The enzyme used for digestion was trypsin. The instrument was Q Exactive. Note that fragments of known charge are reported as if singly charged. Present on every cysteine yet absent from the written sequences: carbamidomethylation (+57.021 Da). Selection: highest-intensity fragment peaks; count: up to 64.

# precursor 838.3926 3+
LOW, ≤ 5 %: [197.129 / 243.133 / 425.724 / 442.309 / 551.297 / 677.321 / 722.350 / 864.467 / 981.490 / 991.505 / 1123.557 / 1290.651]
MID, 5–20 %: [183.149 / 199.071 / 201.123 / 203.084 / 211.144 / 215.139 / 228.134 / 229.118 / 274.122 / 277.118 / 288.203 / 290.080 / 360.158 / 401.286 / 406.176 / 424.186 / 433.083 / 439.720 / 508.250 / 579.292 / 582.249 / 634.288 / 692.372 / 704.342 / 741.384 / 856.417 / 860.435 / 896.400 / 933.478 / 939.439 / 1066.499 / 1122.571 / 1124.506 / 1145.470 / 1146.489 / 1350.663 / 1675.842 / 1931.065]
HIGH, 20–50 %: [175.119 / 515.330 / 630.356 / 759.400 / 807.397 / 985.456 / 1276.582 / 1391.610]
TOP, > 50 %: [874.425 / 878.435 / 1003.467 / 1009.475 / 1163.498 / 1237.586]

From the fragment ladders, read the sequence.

The precursor m/z of 838.3926 at charge 3+ translates to a neutral mass of 2512.156 Da.

The y ladder begins at 19.018 (water plus a proton) and is read from the C-terminus:
y1 175.119: +156.101 = R
y2 288.203: +113.084 = L/I
y3 401.286: +113.083 = L/I
y4 515.330: +114.044 = N
y5 630.356: +115.026 = D
y6 759.400: +129.044 = E
y7 874.425: +115.025 = D
y8 1003.467: +129.042 = E
y9 1163.498: +160.031 = C(+57.02)
y10 1276.582: +113.084 = L/I
y11 1391.610: +115.028 = D
Subtract the last y ion from the whole peptide (MH+): 1121.55 = residues not identified by this step

Reading from the N-terminal end, the b series starts at a proton (1.007):
b? 508.250: +507.243 = residues not identified by this step
b? 579.292: +71.042 = A
b? 692.372: +113.080 = L/I
b? 807.397: +115.025 = D
b? 878.435: +71.038 = A
b? 1009.475: +131.040 = M
b? 1237.586: +228.111 = tentatively D + L/I, or E + V, or M + P, order unknown
b? 1350.663: +113.077 = L/I

b 1009.475 plus y 1391.610 differs from the neutral mass plus two protons by 113.09 = L/I

From these steps alone: [507.243 Da]ALDAMLDLCEDEDNLLR. L = Leu or Ile.

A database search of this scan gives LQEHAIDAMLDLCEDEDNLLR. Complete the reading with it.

Gap 507.243 -> LQEH (507.244)
The whole peptide comes to 2512.157 Da, against 2512.156 measured.

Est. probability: 0.99
Fragment ions: 1163.498 (y9) | 1237.586 (b11) | 1003.467 (y8) | 1009.475 (b9) | 874.425 (y7) | 878.435 (b8) | 759.400 (y6) | 515.330 (y4) | 1391.610 (y11) | 630.356 (y5) | 1276.582 (y10) | 807.397 (b7) | 985.456 (y8-H2O) | 175.119 (y1) | 1350.663 (b12) | 692.372 (b6) | 288.203 (y2) | 579.292 (b5) | 229.118 (internal-ID) | 582.249 (y9++) | 201.123 (internal-ID-CO) | 228.134 (internal-NL) | 290.080 (internal-CE) | 360.158 (internal-MLD) | 401.286 (y3) | 856.417 (y7-H2O) | 274.122 (internal-LC) | 508.250 (b4) | 741.384 (y6-H2O) | 439.720 (b8++) | 203.084 (internal-AM)